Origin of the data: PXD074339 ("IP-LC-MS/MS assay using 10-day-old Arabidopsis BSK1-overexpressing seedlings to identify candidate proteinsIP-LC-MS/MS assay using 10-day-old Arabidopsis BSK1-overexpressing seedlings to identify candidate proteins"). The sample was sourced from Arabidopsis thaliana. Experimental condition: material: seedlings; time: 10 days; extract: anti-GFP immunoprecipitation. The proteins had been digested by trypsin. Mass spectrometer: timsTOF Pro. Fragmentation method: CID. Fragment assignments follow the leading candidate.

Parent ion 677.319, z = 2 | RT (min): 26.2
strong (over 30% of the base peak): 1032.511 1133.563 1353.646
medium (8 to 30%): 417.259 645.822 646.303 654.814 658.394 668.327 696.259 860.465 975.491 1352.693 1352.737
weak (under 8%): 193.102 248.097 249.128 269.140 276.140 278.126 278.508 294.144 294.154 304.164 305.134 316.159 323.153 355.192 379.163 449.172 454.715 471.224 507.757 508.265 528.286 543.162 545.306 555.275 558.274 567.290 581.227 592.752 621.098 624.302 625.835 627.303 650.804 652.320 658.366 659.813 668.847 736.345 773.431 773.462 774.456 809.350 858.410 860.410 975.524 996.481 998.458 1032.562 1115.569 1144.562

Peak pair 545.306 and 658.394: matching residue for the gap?
The gap comes to 113.088. The residue that fits is leucine or isoleucine (L/I), residue mass 113.084.

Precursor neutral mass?
First m/z − 1.00728, then × 2: 1352.623 Da.

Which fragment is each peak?
304.164: y2 +ER
545.306: y4 +QL
658.394: y5 +L
773.431: y6 +D
860.465: y7 +S
975.491: y8 +D
1032.511: y9 +G
1133.563: y10 +T
567.290: y10²⁺
379.163: b3 +[Carbamidomethyl]-YTG
581.227: b5 +DS
696.259: b6 +D
809.350: b7 +L
528.286: y4-NH3
507.757: y9-H2O²⁺
558.274: y10-H2O²⁺
193.102: a1
294.144: a2
668.327: precursor-H2O²⁺
1353.646: precursor

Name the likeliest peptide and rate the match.
[Carbamidomethyl]-YTGDSDLQLER (probable, 85%); or something unlisted (outside chance, 15%)

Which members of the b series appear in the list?
b3, b5, b6 and b7.

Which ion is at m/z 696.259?
The ion b6 gives the peak at m/z 696.259; it corresponds to the first 6 residues (YTGDSD), charge 1+.